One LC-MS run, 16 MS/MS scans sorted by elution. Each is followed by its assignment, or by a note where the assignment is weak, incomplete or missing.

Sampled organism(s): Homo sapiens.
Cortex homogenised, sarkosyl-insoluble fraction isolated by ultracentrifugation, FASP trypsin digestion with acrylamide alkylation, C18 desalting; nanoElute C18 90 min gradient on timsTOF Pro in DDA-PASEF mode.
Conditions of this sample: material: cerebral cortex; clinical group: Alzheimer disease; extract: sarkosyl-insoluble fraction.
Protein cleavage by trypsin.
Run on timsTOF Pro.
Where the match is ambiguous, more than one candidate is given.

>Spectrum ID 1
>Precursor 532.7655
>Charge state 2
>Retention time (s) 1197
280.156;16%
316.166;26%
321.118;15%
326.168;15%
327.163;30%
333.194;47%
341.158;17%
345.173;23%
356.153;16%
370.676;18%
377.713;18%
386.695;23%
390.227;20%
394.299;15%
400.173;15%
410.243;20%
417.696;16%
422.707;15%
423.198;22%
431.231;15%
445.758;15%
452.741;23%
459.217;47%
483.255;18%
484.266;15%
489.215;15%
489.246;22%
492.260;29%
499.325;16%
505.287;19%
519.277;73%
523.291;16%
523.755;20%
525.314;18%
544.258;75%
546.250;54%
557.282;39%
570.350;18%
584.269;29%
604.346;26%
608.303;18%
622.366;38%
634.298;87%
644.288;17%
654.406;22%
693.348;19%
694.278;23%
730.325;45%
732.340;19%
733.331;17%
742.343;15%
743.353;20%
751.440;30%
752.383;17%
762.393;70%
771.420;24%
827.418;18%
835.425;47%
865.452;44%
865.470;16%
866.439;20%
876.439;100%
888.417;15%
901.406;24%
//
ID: STNKDWWK
Estimated confidence: confident, 99%
Formula: C49H69N13O14
Theoretical neutral mass: 1063.5087 Da
Labelled peaks: 316.166 y2-NH3; 333.194 y2; 431.231 b4; 489.246 y7++; 519.277 y3; 523.755 precursor-H2O++; 546.250 b5; 634.298 y4; 732.340 b6; 762.393 y5; 876.439 y6

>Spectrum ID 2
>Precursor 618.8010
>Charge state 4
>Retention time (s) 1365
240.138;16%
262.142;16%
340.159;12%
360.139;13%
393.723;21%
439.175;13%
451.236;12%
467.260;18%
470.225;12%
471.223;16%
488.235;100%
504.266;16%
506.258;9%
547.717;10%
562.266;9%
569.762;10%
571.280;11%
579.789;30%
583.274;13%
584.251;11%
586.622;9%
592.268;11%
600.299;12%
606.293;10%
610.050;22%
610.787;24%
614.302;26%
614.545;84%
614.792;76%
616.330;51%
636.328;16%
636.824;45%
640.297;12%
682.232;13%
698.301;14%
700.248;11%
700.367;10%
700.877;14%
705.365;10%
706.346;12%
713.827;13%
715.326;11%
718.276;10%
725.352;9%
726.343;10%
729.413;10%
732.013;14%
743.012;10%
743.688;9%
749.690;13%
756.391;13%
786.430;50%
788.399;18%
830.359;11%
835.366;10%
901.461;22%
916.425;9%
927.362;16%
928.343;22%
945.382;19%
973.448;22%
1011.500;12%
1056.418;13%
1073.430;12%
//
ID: QVEKN[+0.9840]DDDQKIEQDGIKPEDK
Estimated confidence: probable, 90%
Not ruled out: Q[+0.9840]VEKNDDDQKIEQDGIKPEDK, unlikely, 5%
Formula: C102H166N28O43
Theoretical neutral mass: 2471.1664 Da
Labelled peaks under the best match: 262.142 y2; 393.723 y7++; 451.236 y8++; 467.260 y12+++; 470.225 y4-H2O; 488.235 y4; 506.258 y9-H2O++; 571.280 y10-NH3++; 579.789 y10++; 583.274 b5-NH3; 586.622 y15+++; 592.268 b10-H2O++; 600.299 b5; 614.302 precursor-H2O++++; 614.545 precursor-NH3++++; 614.792 precursor-NH3++++ iso1; 616.330 y5; 636.328 y11++; 698.301 b6-NH3; 700.367 y12++; 713.827 b12-NH3++; 715.326 b6; 729.413 y6; 786.430 y7; 830.359 b7; 835.366 b14-NH3++; 901.461 y8; 927.362 b8-H2O; 928.343 b8-NH3; 945.382 b8; 1011.500 y9-H2O; 1056.418 b9-NH3; 1073.430 b9

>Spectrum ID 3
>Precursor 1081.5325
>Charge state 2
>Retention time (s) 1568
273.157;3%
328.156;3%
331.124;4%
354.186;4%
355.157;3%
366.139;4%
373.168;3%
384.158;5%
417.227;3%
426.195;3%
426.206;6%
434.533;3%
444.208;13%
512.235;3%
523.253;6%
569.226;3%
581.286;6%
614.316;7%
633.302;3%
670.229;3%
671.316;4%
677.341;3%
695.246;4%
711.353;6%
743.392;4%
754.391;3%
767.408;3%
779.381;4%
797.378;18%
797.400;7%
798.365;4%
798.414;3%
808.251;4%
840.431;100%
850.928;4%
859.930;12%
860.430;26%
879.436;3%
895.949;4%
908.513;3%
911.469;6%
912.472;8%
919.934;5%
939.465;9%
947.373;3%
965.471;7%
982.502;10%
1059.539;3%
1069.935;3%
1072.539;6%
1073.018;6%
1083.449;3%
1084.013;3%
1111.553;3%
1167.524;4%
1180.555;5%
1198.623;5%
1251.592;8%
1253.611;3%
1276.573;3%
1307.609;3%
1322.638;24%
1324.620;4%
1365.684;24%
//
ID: SPTSAPQQPASQAAPPTQGQGR
Estimated confidence: probable, 90%
Formula: C89H144N30O33
Theoretical neutral mass: 2161.0512 Da
Labelled peaks: 355.157 b4-H2O; 373.168 b4; 426.195 b5-H2O; 444.208 b5; 523.253 b6-H2O; 797.378 b8; 840.431 y8; 850.928 y17-H2O++; 859.930 y17++; 911.469 y9; 965.471 b10; 982.502 y10; 1072.539 precursor-H2O++; 1073.018 precursor-NH3++; 1180.555 b12; 1251.592 b13; 1322.638 b14; 1365.684 y14

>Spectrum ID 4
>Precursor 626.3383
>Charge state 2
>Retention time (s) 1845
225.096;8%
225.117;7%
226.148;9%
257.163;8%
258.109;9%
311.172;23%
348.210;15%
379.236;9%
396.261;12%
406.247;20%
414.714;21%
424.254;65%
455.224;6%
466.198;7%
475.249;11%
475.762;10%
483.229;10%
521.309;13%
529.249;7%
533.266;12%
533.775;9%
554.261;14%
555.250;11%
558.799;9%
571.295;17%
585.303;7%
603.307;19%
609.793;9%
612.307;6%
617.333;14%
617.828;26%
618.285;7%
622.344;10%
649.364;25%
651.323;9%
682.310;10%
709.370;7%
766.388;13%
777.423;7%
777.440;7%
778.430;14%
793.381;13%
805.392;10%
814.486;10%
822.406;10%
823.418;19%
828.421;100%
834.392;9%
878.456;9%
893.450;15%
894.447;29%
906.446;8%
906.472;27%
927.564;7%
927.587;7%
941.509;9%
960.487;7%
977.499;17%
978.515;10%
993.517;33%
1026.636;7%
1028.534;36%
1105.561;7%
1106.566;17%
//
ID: unknown

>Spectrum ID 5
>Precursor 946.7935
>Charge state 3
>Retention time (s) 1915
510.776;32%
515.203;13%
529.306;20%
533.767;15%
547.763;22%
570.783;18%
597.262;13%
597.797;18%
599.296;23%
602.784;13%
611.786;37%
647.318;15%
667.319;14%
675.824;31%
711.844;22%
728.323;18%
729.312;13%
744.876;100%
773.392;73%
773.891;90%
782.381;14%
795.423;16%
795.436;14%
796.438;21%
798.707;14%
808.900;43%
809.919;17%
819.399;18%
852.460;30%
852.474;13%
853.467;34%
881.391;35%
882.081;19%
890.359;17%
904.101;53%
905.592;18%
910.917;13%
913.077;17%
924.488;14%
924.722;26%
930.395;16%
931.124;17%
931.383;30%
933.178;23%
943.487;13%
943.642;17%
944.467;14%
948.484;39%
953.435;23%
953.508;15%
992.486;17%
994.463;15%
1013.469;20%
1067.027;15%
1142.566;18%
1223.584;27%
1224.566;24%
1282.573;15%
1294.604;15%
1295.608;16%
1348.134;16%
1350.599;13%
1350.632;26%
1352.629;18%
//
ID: GAP[+15.9949]GEKGEGGPP[+15.9949]GVAGPP[+15.9949]GGSGPAGPP[+15.9949]GPQGVK
Estimated confidence: unlikely, 30%
Labelled peaks: 510.776 y11++; 602.784 b14-H2O++; 611.786 b14++; 647.318 b15++; 675.824 b16++; 744.876 y17++; 773.392 y18++; 773.891 y18++ iso1; 795.436 y8; 808.900 y19++; 852.460 y9; 881.391 b21++; 943.487 y22++; 953.435 b11; 1013.469 b25-H2O++; 1350.632 b16

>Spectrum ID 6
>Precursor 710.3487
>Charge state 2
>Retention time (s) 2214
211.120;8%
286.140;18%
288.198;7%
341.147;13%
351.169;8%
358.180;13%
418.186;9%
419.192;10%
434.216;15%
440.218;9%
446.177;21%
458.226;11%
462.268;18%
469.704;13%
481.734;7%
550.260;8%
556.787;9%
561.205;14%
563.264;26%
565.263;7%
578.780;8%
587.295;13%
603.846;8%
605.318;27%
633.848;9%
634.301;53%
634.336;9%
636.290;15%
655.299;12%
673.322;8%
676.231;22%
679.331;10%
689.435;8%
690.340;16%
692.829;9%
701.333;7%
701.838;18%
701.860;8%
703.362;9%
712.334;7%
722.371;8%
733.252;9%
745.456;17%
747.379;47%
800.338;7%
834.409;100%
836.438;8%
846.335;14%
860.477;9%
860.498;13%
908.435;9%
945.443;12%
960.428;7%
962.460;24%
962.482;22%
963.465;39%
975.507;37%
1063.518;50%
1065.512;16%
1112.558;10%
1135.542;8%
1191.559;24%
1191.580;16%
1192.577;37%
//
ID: VEGATQSLAEQMR
Estimated confidence: confident, 99%
Formula: C57H98N18O22S
Theoretical neutral mass: 1418.6824 Da
Labelled peaks: 286.140 b3; 434.216 y3; 440.218 b5-H2O; 458.226 b5; 481.734 y8++; 563.264 y4; 587.295 y11-H2O++; 634.301 y5; 655.299 b7-H2O; 673.322 b7; 701.333 precursor-H2O++; 701.838 precursor-NH3++; 747.379 y6; 834.409 y7; 945.443 y8-NH3; 962.482 y8; 1063.518 y9; 1191.580 y11

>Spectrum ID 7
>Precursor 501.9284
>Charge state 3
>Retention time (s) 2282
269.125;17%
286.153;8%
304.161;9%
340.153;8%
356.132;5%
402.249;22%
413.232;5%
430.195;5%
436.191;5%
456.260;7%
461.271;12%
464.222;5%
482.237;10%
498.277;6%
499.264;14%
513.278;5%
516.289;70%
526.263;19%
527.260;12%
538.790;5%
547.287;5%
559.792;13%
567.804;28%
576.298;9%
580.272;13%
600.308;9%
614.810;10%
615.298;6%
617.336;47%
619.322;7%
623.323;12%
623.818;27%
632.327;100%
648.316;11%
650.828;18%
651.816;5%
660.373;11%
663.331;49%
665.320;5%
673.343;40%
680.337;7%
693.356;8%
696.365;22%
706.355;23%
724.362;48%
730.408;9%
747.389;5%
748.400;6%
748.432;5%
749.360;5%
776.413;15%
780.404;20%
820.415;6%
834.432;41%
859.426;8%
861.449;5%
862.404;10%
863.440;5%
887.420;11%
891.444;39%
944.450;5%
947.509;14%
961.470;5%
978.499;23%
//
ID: AIQN[+0.9840]EISSLKDER
Estimated confidence: likely, 70%
Not ruled out: AIQ[+0.9840]NEISSLKDER, unlikely, 10%
Labelled peaks under the best match: 286.153 y2-H2O; 304.161 y2; 538.790 y9++; 547.287 y4; 651.816 y11-NH3++; 660.373 y5; 665.320 b12++; 747.389 y6; 834.432 y7; 947.509 y8

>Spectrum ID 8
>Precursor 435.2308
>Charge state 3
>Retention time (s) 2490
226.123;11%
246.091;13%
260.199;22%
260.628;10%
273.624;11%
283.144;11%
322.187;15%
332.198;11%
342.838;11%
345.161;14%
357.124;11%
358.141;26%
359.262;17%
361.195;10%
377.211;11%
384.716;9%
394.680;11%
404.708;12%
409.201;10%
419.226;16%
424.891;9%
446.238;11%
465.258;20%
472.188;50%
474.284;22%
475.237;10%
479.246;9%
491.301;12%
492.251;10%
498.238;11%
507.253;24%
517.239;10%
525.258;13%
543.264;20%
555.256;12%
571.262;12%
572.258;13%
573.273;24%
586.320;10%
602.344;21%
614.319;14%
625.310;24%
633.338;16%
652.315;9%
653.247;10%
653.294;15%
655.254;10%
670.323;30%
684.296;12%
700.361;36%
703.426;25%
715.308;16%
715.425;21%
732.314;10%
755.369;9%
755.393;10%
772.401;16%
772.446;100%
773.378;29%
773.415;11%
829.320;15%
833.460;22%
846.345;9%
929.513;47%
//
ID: MDKPEMNVVLK
Estimated confidence: confident, 99%
Formula: C56H98N14O17S2
Theoretical neutral mass: 1302.6676 Da
Labelled peaks: 260.199 y2; 358.141 b3-NH3; 359.262 y3; 465.258 y8++; 703.426 y6; 732.314 b6; 829.320 b7-NH3; 846.345 b7; 929.513 y8

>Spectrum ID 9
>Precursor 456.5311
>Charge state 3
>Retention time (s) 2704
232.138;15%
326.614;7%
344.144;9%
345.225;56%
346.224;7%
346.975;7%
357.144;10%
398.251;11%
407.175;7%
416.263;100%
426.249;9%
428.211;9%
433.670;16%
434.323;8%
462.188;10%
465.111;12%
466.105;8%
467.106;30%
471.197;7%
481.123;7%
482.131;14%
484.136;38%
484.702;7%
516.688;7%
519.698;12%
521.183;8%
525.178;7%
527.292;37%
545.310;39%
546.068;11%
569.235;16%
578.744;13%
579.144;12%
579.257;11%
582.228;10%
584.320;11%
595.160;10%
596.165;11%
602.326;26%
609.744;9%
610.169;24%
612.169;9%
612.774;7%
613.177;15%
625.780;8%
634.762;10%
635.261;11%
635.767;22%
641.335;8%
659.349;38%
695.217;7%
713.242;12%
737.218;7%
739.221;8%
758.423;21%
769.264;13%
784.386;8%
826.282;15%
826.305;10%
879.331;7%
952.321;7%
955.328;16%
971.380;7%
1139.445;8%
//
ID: VNVDEVGGEALGR, carrying an iron(III) ion in place of three protons (+52.911 Da) at an undetermined site
Estimated confidence: probable, 90%
Labelled peaks: 232.138 y2; 345.225 y3; 398.251 y4-H2O; 416.263 y4; 428.211 b4; 519.698 y10-NH3++; 527.292 y5-H2O; 545.310 y5; 584.320 y6-H2O; 602.326 y6; 610.169 b5; 634.762 y12++; 635.261 y12++ iso1; 641.335 y7-H2O; 659.349 y7; 758.423 y8; 952.321 b9

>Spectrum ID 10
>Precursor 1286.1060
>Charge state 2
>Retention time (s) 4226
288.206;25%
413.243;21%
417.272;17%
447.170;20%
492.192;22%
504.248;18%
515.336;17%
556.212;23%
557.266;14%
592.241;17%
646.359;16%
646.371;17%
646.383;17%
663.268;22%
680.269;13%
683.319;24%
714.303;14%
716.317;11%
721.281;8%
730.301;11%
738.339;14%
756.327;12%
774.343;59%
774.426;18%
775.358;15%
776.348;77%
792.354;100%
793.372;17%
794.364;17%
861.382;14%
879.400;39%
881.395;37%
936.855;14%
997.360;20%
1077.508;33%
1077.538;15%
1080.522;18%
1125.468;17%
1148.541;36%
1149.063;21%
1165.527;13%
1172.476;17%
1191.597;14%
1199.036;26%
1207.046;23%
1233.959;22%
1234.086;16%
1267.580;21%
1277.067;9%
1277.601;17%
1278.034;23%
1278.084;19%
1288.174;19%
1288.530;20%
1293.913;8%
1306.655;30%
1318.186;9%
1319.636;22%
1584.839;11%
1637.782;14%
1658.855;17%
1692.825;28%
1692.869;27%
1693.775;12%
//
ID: TC[+71.0371]TQSSISPQYNIC[+71.0371]EQMVQIR
Estimated confidence: confident, 99%
Formula: C106H175N31O37S3
Theoretical neutral mass: 2570.1927 Da
Labelled peaks: 288.206 y2; 515.336 y4; 592.241 b5; 646.371 y5; 774.343 b7-H2O; 774.426 y6; 792.354 b7; 861.382 b8-H2O; 879.400 b8; 1077.508 y8; 1148.541 y19++; 1267.580 b11; 1277.601 precursor-NH3++; 1692.825 y13

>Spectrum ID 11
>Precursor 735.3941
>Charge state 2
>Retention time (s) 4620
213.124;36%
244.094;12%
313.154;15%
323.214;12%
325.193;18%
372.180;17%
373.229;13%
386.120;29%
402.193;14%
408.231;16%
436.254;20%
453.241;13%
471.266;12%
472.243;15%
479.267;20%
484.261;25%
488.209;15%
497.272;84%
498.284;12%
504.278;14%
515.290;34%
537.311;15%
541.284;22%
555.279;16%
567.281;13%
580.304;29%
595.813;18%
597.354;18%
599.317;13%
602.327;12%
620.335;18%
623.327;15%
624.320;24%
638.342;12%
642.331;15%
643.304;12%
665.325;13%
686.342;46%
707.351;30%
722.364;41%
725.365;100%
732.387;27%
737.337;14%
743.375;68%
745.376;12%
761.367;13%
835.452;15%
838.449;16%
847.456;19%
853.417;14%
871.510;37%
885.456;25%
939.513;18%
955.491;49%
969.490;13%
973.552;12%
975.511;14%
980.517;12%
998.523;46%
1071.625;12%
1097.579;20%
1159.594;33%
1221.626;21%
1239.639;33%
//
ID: GATATLPC[+71.0371]VLGTTPP
Estimated confidence: likely, 70%
Labelled peaks: 213.124 y2; 402.193 b5; 472.243 y5; 484.261 internal LPC[+71.0371]V; 497.272 b6-H2O; 515.290 b6; 541.284 internal PC[+71.0371]VLG; 642.331 internal PC[+71.0371]VLGT; 885.456 b9; 955.491 y9; 980.517 b10-H2O; 998.523 b10; 1239.639 b13-H2O

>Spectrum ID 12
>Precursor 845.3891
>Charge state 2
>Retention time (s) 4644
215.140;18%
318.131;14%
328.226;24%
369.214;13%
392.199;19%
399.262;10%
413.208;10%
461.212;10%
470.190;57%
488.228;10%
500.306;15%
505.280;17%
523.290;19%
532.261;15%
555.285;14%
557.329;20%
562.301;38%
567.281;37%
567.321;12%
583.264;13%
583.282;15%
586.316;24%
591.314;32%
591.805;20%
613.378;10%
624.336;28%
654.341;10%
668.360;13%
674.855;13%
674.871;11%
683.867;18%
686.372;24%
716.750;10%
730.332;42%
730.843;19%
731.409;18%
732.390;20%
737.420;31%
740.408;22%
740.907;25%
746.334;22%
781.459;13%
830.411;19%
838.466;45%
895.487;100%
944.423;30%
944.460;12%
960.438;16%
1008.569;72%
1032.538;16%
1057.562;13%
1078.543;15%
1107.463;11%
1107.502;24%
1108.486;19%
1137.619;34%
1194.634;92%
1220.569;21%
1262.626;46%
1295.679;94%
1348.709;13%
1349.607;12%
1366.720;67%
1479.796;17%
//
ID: N[+0.9840]PQELYDVYC[+71.0371]FAR
Estimated confidence: probable, 95%
Formula: C76H108N18O24S
Theoretical neutral mass: 1688.7505 Da
Labelled peaks: 470.190 b4; 567.281 y4; 583.264 b5; 730.332 y5; 730.843 y11-NH3++; 746.334 b6; 944.423 y7; 960.438 b8; 1107.502 y8; 1220.569 y9; 1349.607 y10

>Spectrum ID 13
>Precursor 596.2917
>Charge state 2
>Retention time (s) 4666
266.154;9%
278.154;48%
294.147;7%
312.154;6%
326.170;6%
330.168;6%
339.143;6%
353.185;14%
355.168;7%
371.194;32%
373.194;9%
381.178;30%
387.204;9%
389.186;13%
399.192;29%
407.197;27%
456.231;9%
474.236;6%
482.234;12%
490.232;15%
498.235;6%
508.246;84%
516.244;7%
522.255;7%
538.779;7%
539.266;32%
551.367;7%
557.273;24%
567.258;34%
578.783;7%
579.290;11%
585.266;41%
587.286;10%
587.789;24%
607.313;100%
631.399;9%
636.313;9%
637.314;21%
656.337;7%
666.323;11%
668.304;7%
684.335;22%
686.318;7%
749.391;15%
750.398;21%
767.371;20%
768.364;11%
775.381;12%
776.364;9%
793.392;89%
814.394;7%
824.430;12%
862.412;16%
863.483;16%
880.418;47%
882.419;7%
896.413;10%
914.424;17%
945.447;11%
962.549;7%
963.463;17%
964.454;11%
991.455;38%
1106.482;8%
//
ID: DLT[-18.0106]SWVTEMK
Estimated confidence: likely, 70%
Not ruled out: DLTS[-18.0106]WVTEMK, unlikely, 15%
Labelled peaks under the best match: 278.154 y2; 294.147 b3-H2O; 312.154 b3; 330.168 internal VTE; 371.194 a4; 381.178 b4-H2O; 387.204 internal WVT; 389.186 y3-H2O; 399.192 b4; 407.197 y3; 474.236 internal SWVT; 482.234 y8++; 490.232 y4-H2O; 508.246 y4; 516.244 internal WVTE; 538.779 y9++; 557.273 a5; 567.258 b5-H2O; 585.266 b5; 587.286 precursor-H2O++; 607.313 y5; 656.337 a6; 666.323 b6-H2O; 684.335 b6; 767.371 b7-H2O; 775.381 y6-H2O; 776.364 y6-NH3; 793.392 y6; 862.412 y7-H2O; 880.418 y7; 896.413 b8-H2O; 914.424 b8; 945.447 y8-H2O; 963.463 y8

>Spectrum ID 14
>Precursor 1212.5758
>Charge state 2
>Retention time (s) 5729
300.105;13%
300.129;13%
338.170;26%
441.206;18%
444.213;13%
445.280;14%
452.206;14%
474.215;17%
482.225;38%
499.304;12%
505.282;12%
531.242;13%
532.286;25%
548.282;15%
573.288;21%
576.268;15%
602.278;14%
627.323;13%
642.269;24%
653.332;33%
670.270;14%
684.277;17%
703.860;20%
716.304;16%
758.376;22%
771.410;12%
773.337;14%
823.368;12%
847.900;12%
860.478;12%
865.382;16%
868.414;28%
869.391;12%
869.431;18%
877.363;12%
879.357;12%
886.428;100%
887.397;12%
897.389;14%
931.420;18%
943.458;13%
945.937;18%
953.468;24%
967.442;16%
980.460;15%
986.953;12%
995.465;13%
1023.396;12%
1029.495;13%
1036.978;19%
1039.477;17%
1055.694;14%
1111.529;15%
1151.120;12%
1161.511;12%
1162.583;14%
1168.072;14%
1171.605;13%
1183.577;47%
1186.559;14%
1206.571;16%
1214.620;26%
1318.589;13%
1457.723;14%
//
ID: GLEPVDFQPQAGFAAEGVESGTAF
Estimated confidence: likely, 75%
Labelled peaks: 338.170 y3; 482.225 y5; 758.376 b7; 868.414 b8-H2O; 869.391 b8-NH3; 886.428 b8; 967.442 y10; 1111.529 b10; 1457.723 b14

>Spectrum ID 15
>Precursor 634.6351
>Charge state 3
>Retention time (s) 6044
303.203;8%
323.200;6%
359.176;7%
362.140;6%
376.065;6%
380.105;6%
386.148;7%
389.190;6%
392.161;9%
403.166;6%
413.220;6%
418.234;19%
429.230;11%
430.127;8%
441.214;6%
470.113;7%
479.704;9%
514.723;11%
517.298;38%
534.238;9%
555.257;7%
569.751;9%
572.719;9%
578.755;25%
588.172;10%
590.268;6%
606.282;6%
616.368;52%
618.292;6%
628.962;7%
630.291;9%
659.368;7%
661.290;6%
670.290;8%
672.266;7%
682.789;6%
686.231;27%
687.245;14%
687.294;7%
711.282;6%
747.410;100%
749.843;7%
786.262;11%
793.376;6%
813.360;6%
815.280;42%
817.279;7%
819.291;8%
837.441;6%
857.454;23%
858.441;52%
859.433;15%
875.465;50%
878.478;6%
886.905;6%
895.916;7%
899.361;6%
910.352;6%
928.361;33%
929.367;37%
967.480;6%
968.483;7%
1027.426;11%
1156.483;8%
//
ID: LGFSEVELVQMVVDGVK plus an iron(III) ion in place of three protons (+52.911 Da), site not determined
Estimated confidence: probable, 90%
Labelled peaks: 303.203 y3; 359.176 internal VQM; 418.234 y4; 429.230 y8-H2O++; 517.298 y5; 616.368 y6; 628.962 precursor-NH3+++; 686.231 b6; 747.410 y7; 815.280 b7; 857.454 y8-H2O; 858.441 y8-NH3; 875.465 y8; 910.352 b8-H2O; 928.361 b8; 929.367 b8 iso1; 1027.426 b9

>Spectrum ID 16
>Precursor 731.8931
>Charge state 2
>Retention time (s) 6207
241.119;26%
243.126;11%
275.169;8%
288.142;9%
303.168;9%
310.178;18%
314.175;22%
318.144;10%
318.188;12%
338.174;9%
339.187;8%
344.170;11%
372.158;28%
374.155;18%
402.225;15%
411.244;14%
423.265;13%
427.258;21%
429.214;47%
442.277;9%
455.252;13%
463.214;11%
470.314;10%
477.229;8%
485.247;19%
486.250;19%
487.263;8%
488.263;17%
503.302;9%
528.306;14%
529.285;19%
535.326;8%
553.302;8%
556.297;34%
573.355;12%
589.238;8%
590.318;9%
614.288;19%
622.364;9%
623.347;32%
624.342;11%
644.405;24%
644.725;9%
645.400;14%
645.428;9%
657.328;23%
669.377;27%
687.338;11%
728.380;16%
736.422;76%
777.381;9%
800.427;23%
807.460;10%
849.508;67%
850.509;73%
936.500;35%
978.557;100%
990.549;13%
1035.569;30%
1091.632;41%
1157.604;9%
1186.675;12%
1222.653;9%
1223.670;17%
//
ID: LE[-18.0106]M[+15.9949]LEIIEAIYK
Estimated confidence: probable, 90%
Formula: C68H111N13O20S
Theoretical neutral mass: 1461.7789 Da
Labelled peaks: 310.178 y2; 314.175 internal IEA; 344.170 a3; 372.158 b3; 423.265 y3; 427.258 internal IIEA; 485.247 b4; 614.288 b5; 623.347 y5; 736.422 y6; 849.508 y7; 850.509 y7 iso1; 978.557 y8; 1091.632 y9